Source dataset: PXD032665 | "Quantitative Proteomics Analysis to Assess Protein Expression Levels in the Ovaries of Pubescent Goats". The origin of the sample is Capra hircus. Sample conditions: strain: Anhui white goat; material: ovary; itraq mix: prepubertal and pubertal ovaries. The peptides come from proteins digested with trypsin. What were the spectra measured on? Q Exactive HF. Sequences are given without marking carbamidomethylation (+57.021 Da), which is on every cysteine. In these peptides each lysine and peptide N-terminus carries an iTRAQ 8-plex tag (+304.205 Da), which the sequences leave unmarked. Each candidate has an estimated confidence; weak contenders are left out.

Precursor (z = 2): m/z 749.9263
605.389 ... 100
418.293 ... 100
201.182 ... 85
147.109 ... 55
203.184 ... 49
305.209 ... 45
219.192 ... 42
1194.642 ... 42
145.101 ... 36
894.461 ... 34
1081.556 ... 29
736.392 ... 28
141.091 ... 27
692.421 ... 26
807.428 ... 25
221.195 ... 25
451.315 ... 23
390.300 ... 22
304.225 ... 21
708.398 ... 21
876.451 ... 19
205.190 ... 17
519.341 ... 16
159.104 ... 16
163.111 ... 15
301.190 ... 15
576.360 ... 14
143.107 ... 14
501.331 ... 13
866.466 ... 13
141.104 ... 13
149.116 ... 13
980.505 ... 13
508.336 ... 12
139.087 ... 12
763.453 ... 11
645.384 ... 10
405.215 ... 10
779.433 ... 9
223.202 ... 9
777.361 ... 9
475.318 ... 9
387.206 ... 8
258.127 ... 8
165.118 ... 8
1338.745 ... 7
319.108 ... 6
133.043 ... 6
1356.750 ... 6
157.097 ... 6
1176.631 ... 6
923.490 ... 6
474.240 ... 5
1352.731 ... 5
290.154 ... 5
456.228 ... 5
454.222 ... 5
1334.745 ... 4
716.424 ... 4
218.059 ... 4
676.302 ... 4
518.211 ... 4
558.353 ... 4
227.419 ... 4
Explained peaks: y1 +K = 451.315, y2 +G = 508.336, y3 +P = 605.389, y4 +S = 692.421, y5 +A = 763.453, y6 +C = 923.490, y7 +G = 980.505, y8 +T = 1081.556, b1 +I = 418.293, b2 +T = 519.341, b3 +G = 576.360, b4 +C = 736.392, b5 +A = 807.428, b6 +S = 894.461, b2-H2O = 501.331, b3-H2O = 558.353, b6-H2O = 876.451, a1 = 390.300, a4 = 708.398, a5 = 779.433, a6 = 866.466, int GC = 218.059, int TGC = 319.108, imm C(cam) = 133.043, cleaved tag = 305.209
Best candidate: ITGCASPGK, probability 0.99
Modified residues: only the fixed ones | Molecular formula: C50[13C]14H111N17[15N]2O19S | Matched intensity: 49% | Bonds covered: 8 of 8 | Measured neutral mass: 1497.838 Da